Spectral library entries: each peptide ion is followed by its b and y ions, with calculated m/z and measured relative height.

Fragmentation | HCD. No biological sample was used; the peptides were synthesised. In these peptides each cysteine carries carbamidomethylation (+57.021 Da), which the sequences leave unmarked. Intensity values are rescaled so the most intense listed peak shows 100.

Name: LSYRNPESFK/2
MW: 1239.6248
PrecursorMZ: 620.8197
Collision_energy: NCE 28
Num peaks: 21
147.1128 62 y1
201.1234 10 b2
294.1812 47 y2
381.2133 62 y3
430.7167 10 b7(2+)
474.2327 17 b8(2+)
510.2558 4 y4
520.2878 13 b4
520.7616 19 y8(2+)
547.7669 3 b9(2+)
564.2776 39 y9(2+)
607.3086 22 y5
634.3307 30 b5
721.3515 11 y6
731.3835 4 b6
860.4261 100 b7
877.4526 8 y7
947.4581 87 b8
1040.5160 15 y8
1094.5265 89 b9
1127.5480 15 y9

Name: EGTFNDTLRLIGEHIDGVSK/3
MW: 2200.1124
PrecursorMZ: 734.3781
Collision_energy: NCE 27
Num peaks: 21
147.1128 43 y1
187.0713 14 b2
234.1448 29 y2
288.1190 29 b3
378.2060 43 y7(2+)
390.2347 14 y4
471.2380 43 y9(2+)
505.2617 29 y5
574.2908 29 b10(2+)
618.3457 29 y6
755.4046 29 y7
769.4385 43 y14(2+)
792.3943 14 b14(2+)
826.9520 71 y15(2+)
883.9734 100 y16(2+)
906.4498 29 b16(2+)
941.4687 86 y9
957.5076 86 y17(2+)
984.4947 14 b18(2+)
1008.0314 29 y18(2+)
1036.5422 29 y19(2+)

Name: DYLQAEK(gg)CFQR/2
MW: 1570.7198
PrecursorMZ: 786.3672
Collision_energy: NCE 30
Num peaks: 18
175.1190 12 y1
279.0975 67 b2
303.1775 6 y2
392.1816 20 b3
450.2459 8 y3
520.2402 4 b4
526.7507 3 y7(2+)
590.7800 9 y8(2+)
591.2773 9 b5
610.2766 30 y4
647.3221 15 y9(2+)
720.3199 3 b6
852.4145 32 y5
962.4578 3 b7
981.4571 51 y6
1052.4941 100 y7
1180.5527 50 y8
1293.6368 9 y9

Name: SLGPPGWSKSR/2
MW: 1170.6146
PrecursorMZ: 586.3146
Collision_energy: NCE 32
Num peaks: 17
175.1190 5 y1
201.1234 13 b2
258.1448 9 b3
262.1510 3 y2
355.1976 2 b4
390.2459 3 y3
409.2194 25 y7(2+)
457.7458 100 y8(2+)
477.2780 12 y4
486.2565 89 y9(2+)
542.7985 6 y10(2+)
663.3573 7 y5
695.3511 1 b7
720.3787 18 y6
817.4315 96 y7
914.4843 17 y8
971.5057 43 y9

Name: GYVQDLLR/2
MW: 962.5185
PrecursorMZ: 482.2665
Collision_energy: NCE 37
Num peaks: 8
175.1190 61 y1
221.0921 63 b2
288.2030 18 y2
320.1605 4 b3
401.2871 72 y3
516.3140 71 y4
644.3726 100 y5
743.4410 72 y6

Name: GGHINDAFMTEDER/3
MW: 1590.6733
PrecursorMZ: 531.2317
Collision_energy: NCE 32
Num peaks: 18
175.1190 18 y1
252.1091 18 b3
297.6352 3 b6(2+)
304.1616 81 y2
325.1430 7 y5(2+)
333.1537 4 b7(2+)
365.1932 10 b4
390.6633 3 y6(2+)
419.1885 23 y3
479.2361 6 b5
548.2311 30 y4
594.2631 23 b6
649.2787 100 y5
665.3002 57 b7
780.3193 47 y6
812.3686 37 b8
927.3876 11 y7
943.4091 3 b9

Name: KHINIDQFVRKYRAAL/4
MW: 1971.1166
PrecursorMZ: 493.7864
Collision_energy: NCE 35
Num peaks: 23
132.1019 16 y1
203.1390 2 y2
247.1477 6 b4(2+)
266.1612 11 b2
303.6897 2 b5(2+)
379.2452 10 b3
430.2773 2 y4
439.2720 5 y7(2+)
456.2578 2 y11(3+)
488.8062 21 y8(2+)
493.2881 32 b4
493.9525 2 y12(3+)
548.3009 2 b9(2+)
562.3404 52 y9(2+)
593.3406 5 y5
606.3722 3 b5
615.3478 6 y15(3+)
626.3697 100 y10(2+)
683.8831 92 y11(2+)
721.4355 7 y6
740.4252 13 y12(2+)
797.4467 14 y13(2+)
853.9886 3 y14(2+)

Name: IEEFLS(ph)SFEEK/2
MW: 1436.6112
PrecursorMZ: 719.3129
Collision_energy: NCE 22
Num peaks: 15
147.1128 16 y1
243.1339 100 b2
276.1554 16 y2
372.1765 70 b3
405.1980 7 y3
519.2449 41 b4
552.2664 10 y4
598.2496 24 y9(2+)
632.3290 33 b5
662.7709 8 y10(2+)
806.2968 66 y6
919.3809 51 y7
1066.4492 66 y8
1195.4918 89 y9
1324.5344 14 y10

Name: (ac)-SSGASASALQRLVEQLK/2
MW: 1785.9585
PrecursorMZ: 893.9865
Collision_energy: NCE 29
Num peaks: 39
147.1128 62 y1
260.1969 77 y2
274.1034 65 b3
345.1405 75 b4
388.2554 75 y3
432.1725 40 b5
503.2096 19 b6
507.3087 4 y8(2+)
517.2980 100 y4
529.7649 60 b11(2+)
586.3069 36 b12(2+)
590.2416 14 b7
599.3693 11 y10(2+)
616.3665 24 y5
635.8411 63 b13(2+)
642.8853 23 y11(2+)
661.2787 9 b8
678.4039 16 y12(2+)
700.3624 15 b14(2+)
721.9199 43 y13(2+)
729.4505 14 y6
757.4385 16 y14(2+)
764.3917 12 b15(2+)
774.3629 14 b9
785.9492 31 y15(2+)
820.9338 27 b16(2+)
829.4652 47 y16(2+)
1013.6102 32 y8
1058.5225 23 b11
1126.6942 26 y9
1171.6066 35 b12
1197.7313 23 y10
1270.6750 77 b13
1284.7634 36 y11
1355.8005 10 y12
1399.7175 61 b14
1442.8325 15 y13
1527.7761 31 b15
1640.8602 19 b16

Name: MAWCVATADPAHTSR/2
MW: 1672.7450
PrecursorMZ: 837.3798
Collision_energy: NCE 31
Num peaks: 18
175.1190 3 y1
203.0849 6 b2
262.1510 3 y2
363.1987 7 y3
389.1642 14 b3
500.2576 4 y4
549.1948 11 b4
643.3013 5 y12(2+)
648.2632 4 b5
668.3475 100 y6
719.3004 4 b6
736.3410 5 y13(2+)
783.3744 12 y7
854.4115 15 y8
955.4592 28 y9
1026.4963 50 y10
1125.5647 20 y11
1285.5953 14 y12

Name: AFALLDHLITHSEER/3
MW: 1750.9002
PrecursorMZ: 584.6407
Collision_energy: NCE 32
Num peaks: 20
175.1190 10 y1
219.1128 48 b2
290.1499 25 b3
304.1616 13 y2
329.1512 3 y5(2+)
403.2340 2 b4
520.2361 15 y4
561.2885 36 y9(2+)
618.8020 23 y10(2+)
657.2951 12 y5
675.3441 45 y11(2+)
731.8860 48 y12(2+)
758.3428 30 y6
767.4046 100 y13(2+)
768.4039 8 b7
840.9388 6 y14(2+)
871.4268 38 y7
984.5109 21 y8
1121.5698 4 y9
1236.5967 8 y10

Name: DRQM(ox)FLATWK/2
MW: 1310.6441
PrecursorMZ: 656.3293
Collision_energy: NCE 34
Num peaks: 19
147.1128 100 y1
272.1353 7 b2
333.1921 80 y2
347.6525 9 b5(2+)
400.1939 4 b3
404.1945 4 b6(2+)
434.2398 29 y3
439.7131 4 b7(2+)
490.2369 7 b8(2+)
505.2769 22 y4
547.2293 7 b4
598.8159 18 y9(2+)
618.3610 4 y5
694.2977 18 b5
765.4294 7 y6
807.3818 22 b6
878.4189 36 b7
979.4666 53 b8
1165.5459 13 b9

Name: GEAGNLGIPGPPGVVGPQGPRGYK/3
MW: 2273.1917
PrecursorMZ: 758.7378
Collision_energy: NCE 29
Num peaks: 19
187.0713 3 b2
258.1085 2 b3
480.2565 1 y9(2+)
542.2569 3 b6
599.2784 1 b7
656.3621 2 y13(2+)
704.8884 31 y14(2+)
712.3624 4 b8
733.3992 7 y15(2+)
781.9255 100 y16(2+)
838.4676 4 y17(2+)
866.9783 8 y18(2+)
902.4843 3 y8
923.5203 2 y19(2+)
959.5057 7 y9
1058.5741 5 y10
1214.6641 2 y12
1311.7168 5 y13
1562.8438 2 y16

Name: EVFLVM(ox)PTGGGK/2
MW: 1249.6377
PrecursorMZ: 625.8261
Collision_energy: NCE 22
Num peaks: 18
147.1128 5 y1
204.1343 2 y2
229.1183 34 b2
261.1557 8 y3
318.1772 6 y4
376.1867 35 b3
381.6944 9 y8(2+)
438.2364 16 y9(2+)
489.2708 25 b4
511.7706 100 y10(2+)
516.2776 68 y6
561.3048 4 y11(2+)
588.3392 20 b5
663.3130 97 y7
735.3746 12 b6
762.3815 85 y8
875.4655 35 y9
1022.5339 40 y10